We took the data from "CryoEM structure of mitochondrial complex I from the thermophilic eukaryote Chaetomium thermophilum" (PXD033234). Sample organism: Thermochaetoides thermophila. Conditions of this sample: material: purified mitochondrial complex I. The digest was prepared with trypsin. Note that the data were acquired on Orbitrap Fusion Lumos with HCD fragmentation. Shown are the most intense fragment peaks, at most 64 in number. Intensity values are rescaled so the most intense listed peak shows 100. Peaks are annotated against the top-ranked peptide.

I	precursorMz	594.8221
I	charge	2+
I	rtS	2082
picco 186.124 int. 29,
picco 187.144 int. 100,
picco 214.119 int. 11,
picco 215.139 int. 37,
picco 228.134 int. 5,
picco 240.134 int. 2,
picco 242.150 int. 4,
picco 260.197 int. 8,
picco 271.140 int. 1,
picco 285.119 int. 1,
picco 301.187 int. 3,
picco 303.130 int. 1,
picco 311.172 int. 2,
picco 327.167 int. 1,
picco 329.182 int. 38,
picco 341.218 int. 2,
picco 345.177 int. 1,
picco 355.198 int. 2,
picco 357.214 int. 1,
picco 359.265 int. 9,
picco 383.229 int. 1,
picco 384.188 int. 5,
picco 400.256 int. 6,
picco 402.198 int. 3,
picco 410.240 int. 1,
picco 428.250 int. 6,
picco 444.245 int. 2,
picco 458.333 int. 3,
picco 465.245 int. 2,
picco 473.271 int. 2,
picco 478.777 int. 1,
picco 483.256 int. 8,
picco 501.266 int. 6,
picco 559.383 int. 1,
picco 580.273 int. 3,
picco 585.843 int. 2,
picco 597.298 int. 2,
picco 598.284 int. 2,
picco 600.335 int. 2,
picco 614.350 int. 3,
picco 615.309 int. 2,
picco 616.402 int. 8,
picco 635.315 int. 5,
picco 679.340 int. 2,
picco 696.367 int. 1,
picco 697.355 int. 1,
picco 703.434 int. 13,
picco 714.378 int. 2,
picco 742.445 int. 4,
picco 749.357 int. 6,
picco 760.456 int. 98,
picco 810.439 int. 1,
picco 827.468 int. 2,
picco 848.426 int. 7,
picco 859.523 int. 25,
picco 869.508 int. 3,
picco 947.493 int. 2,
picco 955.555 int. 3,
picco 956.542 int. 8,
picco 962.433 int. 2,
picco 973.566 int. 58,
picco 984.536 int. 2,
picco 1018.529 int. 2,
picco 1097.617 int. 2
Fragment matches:
635.32 y(5)
749.36 y(6) +N
848.43 y(7) +V
947.49 y(8) +V
1018.53 y(9) +A
242.15 b(3) +GLA
341.22 b(4) +V
465.25 y(8)-H2O 2+
Putative peptide: GLAVVNPYAER
Match confidence: 0.90
Other possibilities: nothing close
Modified residues: none; Molecular formula: C53H85N15O16; Intensity explained: 5%; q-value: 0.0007; From protein: Fe2OG dioxygenase domain-containing protein (CTHT_0064990, G0SG45); Protein's organism: Chaetomium thermophilum
Looks chimeric with: TLNVGSGTVVIK (2+, m/z 594.35): b(2) 215.14, y(2) 260.20, b(3) 329.18, y(3) 359.27, b(4) 428.25, y(4) 458.33, y(5) 559.38, y(6) 616.40, y(7) 703.43, y(8) 760.46, y(9) 859.52, y(10) 973.57